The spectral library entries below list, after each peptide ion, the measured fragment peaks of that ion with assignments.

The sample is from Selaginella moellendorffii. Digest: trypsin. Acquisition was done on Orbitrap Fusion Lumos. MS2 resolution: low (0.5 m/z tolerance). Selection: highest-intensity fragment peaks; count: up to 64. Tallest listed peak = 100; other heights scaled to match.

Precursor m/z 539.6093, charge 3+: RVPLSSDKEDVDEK
moz:258.2; abundance:5; label:y2-H2O / moz:276.2; abundance:10; label:y2 / moz:445.0; abundance:4 / moz:454.2; abundance:9 / moz:457.0; abundance:3 / moz:464.2; abundance:5 / moz:466.3; abundance:5; label:b4 / moz:489.7; abundance:6 /
moz:490.6; abundance:4 / moz:494.3; abundance:5 / moz:501.0; abundance:5 / moz:504.4; abundance:7 / moz:507.3; abundance:24; label:b9^2 / moz:508.9; abundance:5 / moz:518.8; abundance:8 / moz:520.2; abundance:9 /
moz:521.3; abundance:29 / moz:522.1; abundance:16 / moz:523.1; abundance:9 / moz:524.5; abundance:4 / moz:526.6; abundance:5 / moz:527.6; abundance:14 / moz:528.6; abundance:4 / moz:530.1; abundance:22 /
moz:531.1; abundance:27 / moz:532.5; abundance:3 / moz:533.4; abundance:6 / moz:534.0; abundance:3 / moz:534.7; abundance:3 / moz:551.2; abundance:3 / moz:557.1; abundance:6 / moz:564.8; abundance:12; label:b10^2 /
moz:570.3; abundance:4 / moz:582.4; abundance:4 / moz:585.5; abundance:15 / moz:588.3; abundance:5; label:y5-NH3 / moz:605.6; abundance:6 / moz:614.1; abundance:5 / moz:618.5; abundance:11 / moz:621.7; abundance:3 /
moz:632.0; abundance:5 / moz:636.1; abundance:36 / moz:662.4; abundance:7 / moz:663.2; abundance:4 / moz:670.5; abundance:5 / moz:671.7; abundance:100; label:b12^2 / moz:672.5; abundance:16 / moz:679.6; abundance:3 /
moz:681.3; abundance:4; label:y12^2 / moz:689.7; abundance:3 / moz:690.8; abundance:4 / moz:691.8; abundance:6 / moz:727.5; abundance:6 / moz:728.6; abundance:4 / moz:734.6; abundance:6 / moz:736.7; abundance:4 /
moz:742.4; abundance:13 / moz:755.7; abundance:13 / moz:756.6; abundance:4 / moz:760.2; abundance:6 / moz:780.8; abundance:4 / moz:903.6; abundance:11 / moz:904.7; abundance:4 / moz:1086.9; abundance:3
Confidence in the match: firm

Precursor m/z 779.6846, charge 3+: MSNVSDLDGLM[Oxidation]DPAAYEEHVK
moz:629.4; abundance:5 / moz:657.3; abundance:8 / moz:663.6; abundance:6 / moz:688.3; abundance:12 / moz:691.1; abundance:6 / moz:706.8; abundance:7 / moz:710.3; abundance:7 / moz:712.4; abundance:5 /
moz:719.9; abundance:5 / moz:725.2; abundance:6 / moz:730.3; abundance:7 / moz:731.5; abundance:6 / moz:738.6; abundance:18; label:y13^2 / moz:740.7; abundance:7 / moz:742.7; abundance:5 / moz:744.8; abundance:5 /
moz:746.6; abundance:5 / moz:747.6; abundance:8 / moz:752.1; abundance:5 / moz:759.0; abundance:8 / moz:760.0; abundance:6 / moz:761.5; abundance:12 / moz:762.3; abundance:14 / moz:763.2; abundance:8 /
moz:764.1; abundance:8 / moz:765.1; abundance:5 / moz:767.2; abundance:15; label:b15^2 / moz:768.1; abundance:16 / moz:769.4; abundance:5 / moz:770.4; abundance:14 / moz:796.2; abundance:8; label:y14^2 / moz:804.7; abundance:5 /
moz:852.8; abundance:11; label:y15^2 / moz:853.6; abundance:6 / moz:862.6; abundance:5 / moz:888.7; abundance:5 / moz:899.7; abundance:5 / moz:900.9; abundance:10; label:y16-H2O^2 / moz:906.9; abundance:4 / moz:910.3; abundance:17; label:y16^2 /
moz:911.4; abundance:8 / moz:922.2; abundance:6 / moz:944.9; abundance:5 / moz:950.9; abundance:7 / moz:953.9; abundance:100; label:y17^2 / moz:954.7; abundance:14 / moz:958.8; abundance:6 / moz:959.9; abundance:5 /
moz:968.5; abundance:8 / moz:977.6; abundance:5 / moz:1003.1; abundance:6; label:y18^2 / moz:1003.9; abundance:11 / moz:1012.0; abundance:5 / moz:1019.0; abundance:5 / moz:1029.8; abundance:6 / moz:1030.8; abundance:5 /
moz:1043.8; abundance:10 / moz:1045.8; abundance:5 / moz:1060.4; abundance:24; label:y19^2 / moz:1061.2; abundance:5 / moz:1100.9; abundance:5 / moz:1103.9; abundance:18; label:y20^2 / moz:1108.7; abundance:5 / moz:1271.7; abundance:5
Confidence in the match: firm

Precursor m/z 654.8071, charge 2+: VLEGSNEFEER
moz:408.3; abundance:8 / moz:433.3; abundance:6; label:y3 / moz:480.4; abundance:7 / moz:508.6; abundance:6 / moz:513.4; abundance:18 / moz:538.3; abundance:8 / moz:539.4; abundance:10 / moz:540.6; abundance:7 /
moz:548.7; abundance:15 / moz:549.5; abundance:11 / moz:553.7; abundance:12 / moz:554.6; abundance:6 / moz:566.5; abundance:6 / moz:567.5; abundance:7 / moz:580.4; abundance:20; label:y4 / moz:597.5; abundance:7 /
moz:606.0; abundance:10 / moz:607.1; abundance:7 / moz:610.5; abundance:6 / moz:614.3; abundance:15 / moz:619.8; abundance:7 / moz:622.5; abundance:14 / moz:623.7; abundance:8 / moz:624.7; abundance:6 /
moz:625.8; abundance:5 / moz:627.8; abundance:8 / moz:628.8; abundance:11 / moz:629.9; abundance:7 / moz:631.6; abundance:7 / moz:633.4; abundance:12 / moz:634.3; abundance:10 / moz:635.3; abundance:11 /
moz:636.2; abundance:10 / moz:637.1; abundance:49 / moz:638.1; abundance:36 / moz:639.0; abundance:6 / moz:640.0; abundance:8 / moz:641.1; abundance:10 / moz:643.4; abundance:34 / moz:644.3; abundance:9 /
moz:646.0; abundance:100; label:parent-H2O^2 / moz:647.0; abundance:28 / moz:712.4; abundance:6; label:b7-NH3 / moz:721.8; abundance:6 / moz:740.5; abundance:7 / moz:769.7; abundance:7 / moz:770.6; abundance:12 / moz:771.5; abundance:13 /
moz:823.6; abundance:8; label:y6 / moz:827.0; abundance:12 / moz:840.5; abundance:7 / moz:860.6; abundance:6 / moz:862.6; abundance:7 / moz:876.5; abundance:7; label:b8 / moz:885.7; abundance:9 / moz:886.6; abundance:15 /
moz:908.5; abundance:9 / moz:909.4; abundance:10 / moz:910.5; abundance:8 / moz:967.7; abundance:24; label:y8 / moz:968.7; abundance:12; label:y8+i / moz:1096.7; abundance:21; label:y9 / moz:1097.7; abundance:18; label:y9+i / moz:1134.7; abundance:6; label:b10
Confidence in the match: firm